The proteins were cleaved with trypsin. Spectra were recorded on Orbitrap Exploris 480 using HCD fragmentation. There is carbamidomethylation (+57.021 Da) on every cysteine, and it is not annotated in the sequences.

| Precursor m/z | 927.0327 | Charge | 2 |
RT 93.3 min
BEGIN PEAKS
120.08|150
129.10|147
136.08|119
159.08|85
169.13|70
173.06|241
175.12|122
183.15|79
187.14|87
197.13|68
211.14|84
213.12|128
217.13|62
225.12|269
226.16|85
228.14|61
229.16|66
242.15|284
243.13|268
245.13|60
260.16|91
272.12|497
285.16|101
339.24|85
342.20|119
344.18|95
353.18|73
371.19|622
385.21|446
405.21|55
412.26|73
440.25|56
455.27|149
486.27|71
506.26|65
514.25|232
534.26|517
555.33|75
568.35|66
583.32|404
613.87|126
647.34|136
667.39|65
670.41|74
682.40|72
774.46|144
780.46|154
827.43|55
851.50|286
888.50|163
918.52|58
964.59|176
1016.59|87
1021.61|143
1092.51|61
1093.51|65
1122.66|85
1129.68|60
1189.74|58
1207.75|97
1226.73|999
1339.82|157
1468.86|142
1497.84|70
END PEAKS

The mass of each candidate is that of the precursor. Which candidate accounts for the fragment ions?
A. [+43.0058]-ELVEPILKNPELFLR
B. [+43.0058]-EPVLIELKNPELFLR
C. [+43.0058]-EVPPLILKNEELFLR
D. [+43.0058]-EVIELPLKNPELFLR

The answer is D. A count of matched b and y ions gives 11 for A, 6 for B, 3 for C and 14 for D.

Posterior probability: 90%
Marked peaks: immonium F at 120.08, b1 at 173.06, y1 at 175.12, b2 at 272.12, PLK internal at 339.24, b3 at 385.21, b4 at 514.25, y10^2 at 613.87, y11^2 at 670.41, y6 at 774.46, y7 at 888.50, precursor-NH3^2 at 918.52, y8 at 1016.59, y9 at 1129.68, y10 at 1226.73, y11 at 1339.82, y12 at 1468.86